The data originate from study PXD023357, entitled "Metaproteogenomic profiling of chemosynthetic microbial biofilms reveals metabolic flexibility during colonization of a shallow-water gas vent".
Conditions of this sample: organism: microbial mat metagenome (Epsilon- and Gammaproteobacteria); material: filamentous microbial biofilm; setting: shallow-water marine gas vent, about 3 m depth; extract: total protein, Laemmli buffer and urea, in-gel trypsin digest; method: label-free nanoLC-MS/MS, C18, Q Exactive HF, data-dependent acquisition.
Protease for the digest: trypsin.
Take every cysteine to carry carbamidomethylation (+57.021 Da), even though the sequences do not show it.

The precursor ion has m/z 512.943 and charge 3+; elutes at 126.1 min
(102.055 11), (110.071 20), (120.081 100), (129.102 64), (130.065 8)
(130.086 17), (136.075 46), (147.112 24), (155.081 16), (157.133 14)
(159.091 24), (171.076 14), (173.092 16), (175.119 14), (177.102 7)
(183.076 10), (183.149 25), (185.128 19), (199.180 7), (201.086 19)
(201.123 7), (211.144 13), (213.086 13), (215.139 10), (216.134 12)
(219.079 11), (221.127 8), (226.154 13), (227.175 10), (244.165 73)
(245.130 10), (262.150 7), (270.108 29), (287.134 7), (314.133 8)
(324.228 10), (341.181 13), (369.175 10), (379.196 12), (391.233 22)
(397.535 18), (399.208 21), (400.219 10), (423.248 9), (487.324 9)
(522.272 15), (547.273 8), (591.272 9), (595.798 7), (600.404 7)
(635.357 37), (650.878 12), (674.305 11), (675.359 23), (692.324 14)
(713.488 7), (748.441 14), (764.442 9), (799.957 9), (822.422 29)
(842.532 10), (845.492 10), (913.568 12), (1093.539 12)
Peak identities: 120.081 = imm(F); 129.102 = y1-H2O; 130.086 = y1-NH3; 136.075 = imm(Y); 147.112 = y1; 216.134 = b2; 226.154 = y2-H2O; 244.165 = y2; 287.134 = b5-H2O++; 314.133 = int. PDT; 324.228 = int. PII; 379.196 = b3; 391.233 = y3; 423.248 = y7++; 522.272 = y4; 591.272 = b5; 635.357 = y5; 674.305 = b6-H2O; 692.324 = b6; 748.441 = y6; 845.492 = y7
Possible identities: {"SKYPDTPIIMFPK": "very strong"}
Modified residues: none | Molecular formula: C73H113N15O19S | Theoretical neutral mass: 1535.8058 Da | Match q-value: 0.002 | Precursor neutral mass: 1535.807 Da | Residues whose order the peaks leave open: S1-K2, P4-D5
Probably mixed in: EAFPGDVFYLHSR [z=3] - 175.119 = y1; 201.086 = b2; 262.150 = y2; 399.208 = y3; 675.359 = y5; 822.422 = y6; 1093.539 = y9